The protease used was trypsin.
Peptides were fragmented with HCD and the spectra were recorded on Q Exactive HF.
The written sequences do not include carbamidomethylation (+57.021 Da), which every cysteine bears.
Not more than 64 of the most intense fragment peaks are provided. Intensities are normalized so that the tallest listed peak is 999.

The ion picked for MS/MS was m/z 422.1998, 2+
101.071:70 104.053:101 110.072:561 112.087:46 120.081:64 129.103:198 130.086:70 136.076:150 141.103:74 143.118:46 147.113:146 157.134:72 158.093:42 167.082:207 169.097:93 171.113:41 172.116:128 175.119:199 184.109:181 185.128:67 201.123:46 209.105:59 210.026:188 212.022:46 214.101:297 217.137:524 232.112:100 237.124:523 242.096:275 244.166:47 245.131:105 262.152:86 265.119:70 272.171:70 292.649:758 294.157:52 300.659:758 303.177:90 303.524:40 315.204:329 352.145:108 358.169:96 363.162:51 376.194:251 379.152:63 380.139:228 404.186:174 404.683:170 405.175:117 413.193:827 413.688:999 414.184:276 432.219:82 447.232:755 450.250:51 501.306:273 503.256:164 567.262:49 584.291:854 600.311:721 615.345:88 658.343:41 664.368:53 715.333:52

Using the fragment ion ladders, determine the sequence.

The precursor ion at m/z 422.1998 carries charge 2+, so its neutral mass is 842.385 Da.

Here is the y series, read from the C-terminus and starting from water plus a proton (19.018):
y1 175.119: +156.101 = R
y2 262.152: +87.033 = S
y3 376.194: +114.042 = N
y4 447.232: +71.038 = A
y5 584.291: +137.059 = H
y6 715.333: +131.042 = M
Last y ion to MH+: 128.06 = Q

The peptide in the match is QMHANSR, at 842.382 Da by calculation.

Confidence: secure, 99%
Annotated peaks: 175.119 = y1; 262.152 = y2; 376.194 = y3; 447.232 = y4; 584.291 = y5; 292.649 = y5++; 715.333 = y6; 358.169 = y6++; 158.093 = y1-NH3; 567.262 = y5-NH3; 242.096 = b2-H2O; 379.152 = b3-H2O; 380.139 = b3-NH3; 101.071 = a1; 232.112 = a2; 413.193 = parent-H2O++; 413.688 = parent-NH3++; 209.105 = internal HA; 104.053 = immonium M; 110.072 = immonium H; 112.087 = immonium R-NH3